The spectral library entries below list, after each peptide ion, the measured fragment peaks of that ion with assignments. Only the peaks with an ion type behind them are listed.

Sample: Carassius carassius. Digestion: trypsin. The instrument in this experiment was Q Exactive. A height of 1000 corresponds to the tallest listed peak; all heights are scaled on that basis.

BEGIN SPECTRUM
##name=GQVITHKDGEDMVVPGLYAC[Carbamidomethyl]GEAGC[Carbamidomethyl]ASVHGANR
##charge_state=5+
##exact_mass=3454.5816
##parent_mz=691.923
#m/z	Relative intensity	ion
155.081	38	PG internal
186.087	75	b2
268.165	79	PGL internal
285.155	98	b3
347.101	85	C[Carbamidomethyl]GE internal
417.220	238	y4
482.539	39	y14^3+
502.264	40	PGLYA internal
554.279	334	y5
614.775	77	y12^2+
653.347	44	y6
656.306	45	b12^2+
740.376	201	y7
811.414	240	y8
1028.468	502	y10
1099.507	456	y11
1285.568	816	y13
1410.678	358	b13
1445.583	640	y14
1509.746	58	b14
1516.642	450	y15
1663.805	611	b16
1776.888	1000	b17
END SPECTRUM
Conf.: 99%